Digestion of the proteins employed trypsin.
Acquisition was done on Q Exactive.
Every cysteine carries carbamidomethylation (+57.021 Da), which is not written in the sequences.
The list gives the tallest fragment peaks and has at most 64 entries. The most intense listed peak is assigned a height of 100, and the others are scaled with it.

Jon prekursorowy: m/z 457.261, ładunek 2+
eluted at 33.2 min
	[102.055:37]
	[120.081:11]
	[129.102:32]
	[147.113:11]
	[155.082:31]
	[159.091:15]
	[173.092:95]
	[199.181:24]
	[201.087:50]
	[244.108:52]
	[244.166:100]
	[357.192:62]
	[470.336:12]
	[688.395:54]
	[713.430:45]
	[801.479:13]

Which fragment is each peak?
244.166 -> y2, 173.092 -> a2, 357.192 -> int. GWL, 244.108 -> int. GW, 201.087 -> b2, 713.430 -> y6, 102.055 -> Imm-E, 129.102 -> y1-H2O, 159.091 -> Imm-W, 470.336 -> y4, 147.113 -> y1

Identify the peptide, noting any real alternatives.
AEGWLLPK
ID confidence: 99%

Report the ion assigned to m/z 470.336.
At m/z 470.336 the ion is y4, which denotes the last 4 residues (LLPK), charge 1+.

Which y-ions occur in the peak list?
y1, y2, y4 and y6.

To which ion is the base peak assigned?
The ion y2 accounts for m/z 244.166: the last 2 residues (PK), charge 1+.